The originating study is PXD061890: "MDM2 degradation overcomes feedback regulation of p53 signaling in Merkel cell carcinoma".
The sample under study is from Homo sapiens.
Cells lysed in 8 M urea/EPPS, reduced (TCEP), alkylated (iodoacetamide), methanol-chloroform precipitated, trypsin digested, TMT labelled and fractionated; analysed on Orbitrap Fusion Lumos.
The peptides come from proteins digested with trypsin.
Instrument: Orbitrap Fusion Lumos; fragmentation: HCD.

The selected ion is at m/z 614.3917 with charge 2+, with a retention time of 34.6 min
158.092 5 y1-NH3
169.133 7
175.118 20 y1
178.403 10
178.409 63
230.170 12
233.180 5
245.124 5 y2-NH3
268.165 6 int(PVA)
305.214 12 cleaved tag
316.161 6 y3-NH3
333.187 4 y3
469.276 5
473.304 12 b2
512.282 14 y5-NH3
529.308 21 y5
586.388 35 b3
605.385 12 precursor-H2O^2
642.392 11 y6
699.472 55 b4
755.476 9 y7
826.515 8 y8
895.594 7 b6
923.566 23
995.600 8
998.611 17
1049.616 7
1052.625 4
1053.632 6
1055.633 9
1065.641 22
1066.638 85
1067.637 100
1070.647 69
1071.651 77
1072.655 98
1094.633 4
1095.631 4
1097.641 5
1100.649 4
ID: (tmtpro)-PALLPVASR
Estimated probability: 99%
Lower-ranked matches: none in contention
Modifications: a TMTpro tag on the N-terminus; Monoisotopic mass: 1226.7671 Da; Explained intensity: 27%; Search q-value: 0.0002; Protein match: Protein CutA (CUTA, O60888); Protein positions: 25-33; Protein's organism: Homo sapiens; Precursor neutral mass: 1226.769 Da